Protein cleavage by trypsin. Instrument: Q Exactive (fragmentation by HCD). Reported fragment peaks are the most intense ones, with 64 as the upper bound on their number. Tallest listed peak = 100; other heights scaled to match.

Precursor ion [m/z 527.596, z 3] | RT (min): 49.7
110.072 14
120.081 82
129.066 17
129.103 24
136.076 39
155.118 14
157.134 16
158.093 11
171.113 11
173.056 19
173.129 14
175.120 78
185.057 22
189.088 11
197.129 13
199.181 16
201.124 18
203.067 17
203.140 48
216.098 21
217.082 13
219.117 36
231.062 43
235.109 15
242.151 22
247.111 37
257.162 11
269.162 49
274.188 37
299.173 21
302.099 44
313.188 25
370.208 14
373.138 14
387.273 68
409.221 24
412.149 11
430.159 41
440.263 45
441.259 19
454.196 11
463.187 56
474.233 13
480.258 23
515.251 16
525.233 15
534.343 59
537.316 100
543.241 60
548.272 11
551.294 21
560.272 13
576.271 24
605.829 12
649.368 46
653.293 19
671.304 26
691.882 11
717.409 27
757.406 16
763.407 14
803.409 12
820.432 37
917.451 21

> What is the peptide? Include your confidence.
#1 M[Oxidation]VTDIANGNDFLVR 99%

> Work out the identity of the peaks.
- y1, 175.120
- y2, 274.188
- y3, 387.273
- y4, 534.343
- y5, 649.368
- y6, 763.407
- y7, 820.432
- b2, 247.111
- b4, 463.187
- b5, 576.271
- y1-NH3, 158.093
- y2-NH3, 257.162
- y7-NH3, 803.409
- y8-NH3, 917.451
- y10-NH3²⁺, 551.294
- a2, 219.117
- a5, 548.272
- int. IAN, 299.173
- immonium F, 120.081

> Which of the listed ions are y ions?
y1, y2, y3, y4, y5, y6 and y7.

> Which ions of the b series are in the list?
b2, b4 and b5.

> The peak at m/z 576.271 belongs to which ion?
m/z 576.271, ion b5, the first 5 residues (MVTDI), charge 1+.

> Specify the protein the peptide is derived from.
Peroxidase 60 (PER60, Q9FMR0, Arabidopsis thaliana), residues 282 to 295 (shared; other genes: 3).